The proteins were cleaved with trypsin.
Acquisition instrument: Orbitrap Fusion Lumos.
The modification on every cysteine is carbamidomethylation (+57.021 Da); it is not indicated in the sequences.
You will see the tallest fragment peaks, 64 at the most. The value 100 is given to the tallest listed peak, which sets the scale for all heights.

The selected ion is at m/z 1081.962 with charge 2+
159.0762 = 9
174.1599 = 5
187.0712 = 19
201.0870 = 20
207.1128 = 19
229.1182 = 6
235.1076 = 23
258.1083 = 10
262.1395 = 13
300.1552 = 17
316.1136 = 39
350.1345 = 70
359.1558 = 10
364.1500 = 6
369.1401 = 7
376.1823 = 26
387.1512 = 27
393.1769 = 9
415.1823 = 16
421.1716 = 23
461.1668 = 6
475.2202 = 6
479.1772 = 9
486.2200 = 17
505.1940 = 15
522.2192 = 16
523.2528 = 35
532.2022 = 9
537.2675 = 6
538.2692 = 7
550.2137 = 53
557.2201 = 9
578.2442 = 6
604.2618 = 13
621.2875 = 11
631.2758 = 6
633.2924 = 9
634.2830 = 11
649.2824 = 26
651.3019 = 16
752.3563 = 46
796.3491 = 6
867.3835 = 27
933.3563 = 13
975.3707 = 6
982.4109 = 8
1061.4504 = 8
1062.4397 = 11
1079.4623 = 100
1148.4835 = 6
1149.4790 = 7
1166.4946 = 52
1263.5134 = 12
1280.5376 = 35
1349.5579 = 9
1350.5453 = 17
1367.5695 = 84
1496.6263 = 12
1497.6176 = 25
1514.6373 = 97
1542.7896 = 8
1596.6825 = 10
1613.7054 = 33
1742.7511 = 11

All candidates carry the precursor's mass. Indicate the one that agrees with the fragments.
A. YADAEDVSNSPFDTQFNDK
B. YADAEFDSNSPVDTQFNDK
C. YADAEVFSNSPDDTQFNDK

Option C. Ion matches (b and y): 13 for A, 12 for B and 19 for C.

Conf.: very strong
Peak assignments: y9 at 1079.46; y13 at 1514.64; y12 at 1367.57; b3 at 350.13; b5 at 550.21; y10 at 1166.49; y6 at 752.36; int(DAE) at 316.11; y4 at 523.25; y11 at 1280.54; y14 at 1613.71; int(ADAE) at 387.15; y7 at 867.38; y3 at 376.18; b6 at 649.28; y13-NH3 at 1497.62; b2 at 235.11; b4 at 421.17; int(AE) at 201.09; a2 at 207.11; int(AD) at 187.07; int(AEV) at 300.16; y12-NH3 at 1350.55; a5 at 522.22; int(DAEV) at 415.18; y2 at 262.14; y13-H2O at 1496.63; y11-NH3 at 1263.51; y9-NH3 at 1062.44; y15 at 1742.75; a6 at 621.29; y5-NH3 at 634.28; int(ADA) at 258.11; y3-NH3 at 359.16; y14-NH3 at 1596.68; int(AD-CO) at 159.08; a4 at 393.18; y12-H2O at 1349.56; b5-H2O at 532.20; int(PDDTQ) at 557.22; y5-H2O at 633.29; y8 at 982.41; y9-H2O at 1061.45; y10-H2O M+1 at 1149.48; b7 at 796.35; y10-H2O at 1148.48; int(EV) at 229.12; b6-H2O at 631.28